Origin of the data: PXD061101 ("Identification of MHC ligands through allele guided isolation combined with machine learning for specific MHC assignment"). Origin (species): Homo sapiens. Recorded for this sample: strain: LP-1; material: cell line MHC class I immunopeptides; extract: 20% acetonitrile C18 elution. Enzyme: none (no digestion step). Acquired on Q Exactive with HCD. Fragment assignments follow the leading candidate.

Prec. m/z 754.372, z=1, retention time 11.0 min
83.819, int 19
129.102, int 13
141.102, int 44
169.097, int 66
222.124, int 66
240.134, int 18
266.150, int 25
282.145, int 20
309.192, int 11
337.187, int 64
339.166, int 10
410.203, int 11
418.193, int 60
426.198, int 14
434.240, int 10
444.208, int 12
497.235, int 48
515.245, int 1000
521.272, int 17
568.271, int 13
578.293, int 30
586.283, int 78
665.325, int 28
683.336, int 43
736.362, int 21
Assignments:
ion	m/z
y(5)	418.19
y(6) +P	515.25
y(7) +A	586.28
y(8) +P	683.34
b(2) +AP	169.10
b(3) +A	240.13
b(4) +P	337.19
b(5) +P	434.24
b(6) +S	521.27
b(7) +G	578.29
b(8) +S	665.33
y(6)-H2O	497.24
y(7)-H2O	568.27
a(2)	141.10
a(4)	309.19
parent-H2O	736.36
int(PAP)	266.15
int(PPS)	282.15
int(PPSG)	339.17
int(PPSGS)	426.20
Call: APAPPSGSA, probability 0.99
Modified residues: none
Chemical formula: C32H51N9O12
Backbone bonds with an ion: 8 of 8
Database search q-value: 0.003
Precursor neutral mass: 753.365 Da
Order not shown by the fragments: none